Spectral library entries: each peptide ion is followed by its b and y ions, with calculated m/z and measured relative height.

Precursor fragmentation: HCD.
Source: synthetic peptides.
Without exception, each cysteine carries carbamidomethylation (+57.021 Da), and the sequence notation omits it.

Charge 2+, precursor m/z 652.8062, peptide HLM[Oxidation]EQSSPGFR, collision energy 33
{175.119, 9%} (y1),{251.150, 100%} (b2),{379.209, 1%} (y3),{398.186, 4%} (b3),{476.262, 17%} (y4),{527.228, 4%} (b4),{527.735, 1%} (y9(2+)),{563.294, 10%} (y5),{584.277, 3%} (y10(2+)),{650.326, 17%} (y6)
{655.287, 4%} (b5),{742.319, 1%} (b6),{778.384, 14%} (y7),{829.351, 3%} (b7),{907.427, 24%} (y8),{1054.462, 32%} (y9),{1167.546, 11%} (y10)

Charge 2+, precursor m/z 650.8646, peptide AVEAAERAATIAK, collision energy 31
{147.113, 87%} (y1),{171.113, 48%} (b2),{218.150, 100%} (y2),{300.155, 89%} (b3),{331.234, 19%} (y3),{371.193, 6%} (b4),{399.709, 6%} (b8(2+)),{432.282, 12%} (y4),{435.227, 7%} (b9(2+)),{442.230, 4%} (b5)
{485.751, 20%} (b10(2+)),{501.291, 30%} (y10(2+)),{565.812, 48%} (y11(2+)),{615.346, 17%} (y12(2+)),{727.373, 6%} (b7),{730.457, 7%} (y7),{798.410, 12%} (b8),{859.500, 7%} (y8),{869.448, 28%} (b9),{930.537, 22%} (y9)
{970.495, 87%} (b10),{1001.574, 39%} (y10),{1083.579, 88%} (b11),{1130.616, 53%} (y11),{1154.616, 97%} (b12)

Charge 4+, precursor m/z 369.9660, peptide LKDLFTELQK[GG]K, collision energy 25
{147.113, 17%} (y1),{242.186, 12%} (b2),{287.499, 5%} (y6(3+)),{309.186, 4%} (b5(2+)),{315.700, 16%} (y4(2+)),{357.213, 31%} (b3),{380.222, 4%} (y5(2+)),{389.251, 37%} (y2),{430.745, 36%} (y6(2+)),{470.297, 31%} (b4)
{504.280, 27%} (y7(2+)),{517.309, 34%} (y3),{617.366, 17%} (b5),{630.393, 100%} (y4),{759.436, 18%} (y5),{847.456, 6%} (b7),{860.484, 4%} (y6)

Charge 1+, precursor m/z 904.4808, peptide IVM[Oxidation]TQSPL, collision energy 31
{213.160, 26%} (b2),{229.155, 51%} (y2),{316.187, 21%} (y3),{360.195, 100%} (b3),{444.245, 6%} (y4),{461.243, 36%} (b4),{589.301, 19%} (b5),{676.333, 28%} (b6)

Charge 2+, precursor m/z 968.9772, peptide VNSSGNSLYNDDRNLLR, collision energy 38
{175.119, 100%} (y1),{214.119, 38%} (b2),{288.203, 15%} (y2),{301.151, 13%} (b3),{401.287, 10%} (y3),{445.204, 1%} (b5),{508.268, 4%} (y8(2+)),{515.330, 47%} (y4),{559.247, 4%} (b6),{589.799, 7%} (y9(2+))
{646.341, 7%} (y10(2+)),{671.431, 47%} (y5),{689.857, 11%} (y11(2+)),{746.879, 4%} (y12(2+)),{759.363, 2%} (b8),{775.390, 9%} (y13(2+)),{786.458, 25%} (y6),{818.906, 4%} (y14(2+)),{862.422, 14%} (y15(2+)),{919.443, 13%} (y16(2+))

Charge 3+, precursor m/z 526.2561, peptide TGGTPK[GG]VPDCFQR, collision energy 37
{159.076, 22%} (b2),{175.119, 12%} (y1),{216.098, 15%} (b3),{303.178, 5%} (y2),{317.146, 9%} (b4),{411.682, 13%} (y6(2+)),{450.246, 7%} (y3),{582.285, 1%} (y8(2+)),{610.277, 45%} (y4),{630.811, 13%} (y9(2+))
{656.336, 5%} (b6),{725.304, 27%} (y5),{755.405, 2%} (b7),{822.356, 100%} (y6),{921.425, 22%} (y7),{1163.563, 5%} (y8),{1260.615, 2%} (y9)

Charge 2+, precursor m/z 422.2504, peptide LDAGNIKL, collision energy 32
{132.102, 11%} (y1),{229.118, 78%} (b2),{260.197, 98%} (y2),{300.155, 3%} (b3),{373.281, 18%} (y3),{471.220, 42%} (b5),{487.324, 6%} (y4),{544.345, 25%} (y5),{584.304, 2%} (b6),{615.382, 75%} (y6)
{712.399, 13%} (b7),{730.409, 100%} (y7)

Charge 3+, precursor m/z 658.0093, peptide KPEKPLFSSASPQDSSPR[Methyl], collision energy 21
{226.155, 2%} (b2),{286.187, 2%} (y2),{373.219, 2%} (y3),{400.698, 87%} (y7(2+)),{420.753, 6%} (b7(2+)),{444.215, 22%} (y8(2+)),{460.251, 11%} (y4),{464.269, 6%} (b8(2+)),{483.293, 1%} (b4),{507.785, 10%} (b9(2+))
{523.249, 2%} (y10(2+)),{543.303, 41%} (b10(2+)),{566.765, 5%} (y11(2+)),{575.278, 10%} (y5),{586.819, 100%} (b11(2+)),{635.346, 5%} (b12(2+)),{640.299, 5%} (y12(2+)),{699.375, 10%} (b13(2+)),{703.337, 5%} (y6),{745.368, 6%} (y14(2+))
{756.888, 15%} (b14(2+)),{800.390, 83%} (y7),{840.498, 2%} (b7),{843.920, 4%} (b16(2+)),{873.936, 4%} (y16(2+)),{887.422, 30%} (y8),{922.463, 17%} (y17(2+)),{927.530, 2%} (b8),{958.459, 6%} (y9),{1045.491, 2%} (y10)
{1085.599, 11%} (b10),{1132.523, 4%} (y11),{1172.631, 28%} (b11)

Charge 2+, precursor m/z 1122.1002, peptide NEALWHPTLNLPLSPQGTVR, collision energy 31
{175.119, 7%} (y1),{244.093, 14%} (b2),{315.130, 32%} (b3),{428.214, 27%} (b4),{432.257, 2%} (y4),{614.293, 14%} (b5),{657.368, 10%} (y6),{744.400, 7%} (y7),{746.928, 5%} (y14(2+)),{751.352, 34%} (b6)
{815.457, 16%} (y15(2+)),{908.497, 2%} (y16(2+)),{954.537, 30%} (y9),{965.039, 1%} (y17(2+)),{1000.557, 5%} (y18(2+)),{1062.537, 5%} (b9),{1067.621, 7%} (y10),{1176.580, 5%} (b10),{1181.664, 9%} (y11),{1289.664, 6%} (b11)
{1294.748, 6%} (y12),{1395.795, 6%} (y13),{1492.848, 100%} (y14),{1499.801, 2%} (b13),{1629.907, 15%} (y15),{1815.986, 3%} (y16)

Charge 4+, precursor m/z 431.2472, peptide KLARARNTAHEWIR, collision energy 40
{175.119, 94%} (y1),{288.203, 54%} (y2),{348.735, 4%} (b6(2+)),{370.696, 19%} (y5(2+)),{373.888, 5%} (b10(3+)),{405.756, 4%} (b7(2+)),{416.902, 1%} (b11(3+)),{456.280, 27%} (b8(2+)),{474.282, 100%} (y3),{491.799, 31%} (b9(2+))
{494.268, 8%} (y12(3+)),{531.962, 25%} (y13(3+)),{560.328, 23%} (b10(2+)),{603.325, 84%} (y4),{624.850, 8%} (b11(2+)),{627.329, 4%} (y10(2+)),{740.384, 15%} (y5),{811.421, 3%} (y6),{982.590, 2%} (b9)

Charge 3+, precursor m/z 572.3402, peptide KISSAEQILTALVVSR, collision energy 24
{175.119, 5%} (y1),{230.648, 1%} (y4(2+)),{242.186, 2%} (b2),{262.151, 14%} (y2),{287.190, 5%} (y5(2+)),{308.669, 2%} (b6(2+)),{322.708, 3%} (y6(2+)),{329.218, 2%} (b3),{361.219, 39%} (y3),{372.698, 17%} (b7(2+))
{429.240, 25%} (b8(2+)),{429.774, 5%} (y8(2+)),{460.288, 67%} (y4),{485.782, 15%} (b9(2+)),{487.287, 4%} (b5),{536.306, 23%} (b10(2+)),{571.824, 24%} (b11(2+)),{573.372, 66%} (y5),{616.330, 8%} (b6),{628.366, 17%} (b12(2+))
{644.409, 47%} (y6),{677.901, 7%} (b13(2+)),{727.435, 3%} (b14(2+)),{744.389, 44%} (b7),{745.457, 100%} (y7),{857.473, 55%} (b8),{858.541, 32%} (y8),{970.557, 15%} (b9),{1071.604, 4%} (b10),{1142.642, 11%} (b11)
{1255.726, 3%} (b12)

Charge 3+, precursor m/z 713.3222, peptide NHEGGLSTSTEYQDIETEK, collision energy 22
{147.113, 7%} (y1),{252.109, 3%} (b2),{276.155, 4%} (y2),{348.159, 3%} (b7(2+)),{377.203, 24%} (y3),{398.683, 3%} (b8(2+)),{431.711, 9%} (y7(2+)),{442.199, 4%} (b9(2+)),{506.246, 28%} (y4),{513.243, 38%} (y8(2+))
{557.244, 32%} (b11(2+)),{577.764, 4%} (y9(2+)),{608.279, 16%} (b6),{619.330, 14%} (y5),{628.288, 18%} (y10(2+)),{638.776, 26%} (b12(2+)),{671.804, 8%} (y11(2+)),{695.311, 41%} (b7),{702.805, 14%} (b13(2+)),{722.328, 3%} (y12(2+))
{734.357, 54%} (y6),{760.318, 42%} (b14(2+)),{796.358, 17%} (b8),{816.860, 13%} (b15(2+)),{862.415, 70%} (y7),{881.382, 15%} (b16(2+)),{883.390, 17%} (b9),{931.906, 4%} (b17(2+)),{984.438, 12%} (b10),{996.427, 7%} (b18(2+))
{1025.479, 100%} (y8),{1113.481, 54%} (b11),{1154.521, 42%} (y9),{1255.569, 17%} (y10),{1276.544, 4%} (b12),{1342.601, 4%} (y11)

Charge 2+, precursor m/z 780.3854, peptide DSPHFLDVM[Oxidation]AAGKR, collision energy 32
{175.119, 35%} (y1),{300.119, 5%} (b3),{360.235, 10%} (y3),{431.272, 8%} (y4),{437.178, 100%} (b4),{502.310, 19%} (y5),{562.300, 11%} (y10(2+)),{584.246, 48%} (b5),{630.830, 50%} (y11(2+)),{649.345, 15%} (y6)
{679.356, 87%} (y12(2+)),{697.330, 18%} (b6),{722.872, 28%} (y13(2+)),{812.357, 20%} (b7),{863.440, 56%} (y8),{911.426, 9%} (b8),{976.524, 82%} (y9),{1123.593, 86%} (y10),{1260.652, 17%} (y11),{1385.652, 6%} (b13)